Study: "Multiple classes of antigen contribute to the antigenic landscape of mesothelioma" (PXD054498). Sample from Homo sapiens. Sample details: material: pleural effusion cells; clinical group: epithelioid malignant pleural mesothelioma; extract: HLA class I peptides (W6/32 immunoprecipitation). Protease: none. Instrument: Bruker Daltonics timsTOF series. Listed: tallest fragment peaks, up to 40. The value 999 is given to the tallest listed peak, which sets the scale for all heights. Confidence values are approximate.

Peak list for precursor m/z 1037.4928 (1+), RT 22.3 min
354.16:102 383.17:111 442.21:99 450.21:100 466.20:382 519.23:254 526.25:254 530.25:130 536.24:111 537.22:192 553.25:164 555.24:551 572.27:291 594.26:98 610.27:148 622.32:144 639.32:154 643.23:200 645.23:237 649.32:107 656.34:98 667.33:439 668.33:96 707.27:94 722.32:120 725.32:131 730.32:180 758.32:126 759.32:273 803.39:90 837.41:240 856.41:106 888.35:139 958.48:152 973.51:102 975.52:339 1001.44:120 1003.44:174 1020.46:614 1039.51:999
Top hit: AELNGSIGNY [high, 99%]
Modifications: none | Calculated monoisotopic mass: 1036.4825 Da | Mass error: +2.9 ppm | Matched intensity: 35% | Bond coverage: 5 of 9 | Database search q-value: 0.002 | Protein match: Golgin subfamily B member 1 (GOLGB1, Q14789) | Location: 1931-1940 | Species: Homo sapiens | Measured neutral mass: 1036.486 Da | Residues whose order the peaks leave open: A1-E2, L3-N4, I7-N9
Peaks accounted for:
m/z 1020.46: prec-NH3
m/z 555.24: b6-NH3
m/z 667.33: b7-H2O
m/z 572.27: b6
m/z 837.41: y8
m/z 553.25: y5
m/z 610.27: y6
m/z 725.32: b8-NH3
m/z 536.24: y5-NH3
m/z 856.41: b9
m/z 668.33: b7-NH3
m/z 707.27: y7-NH3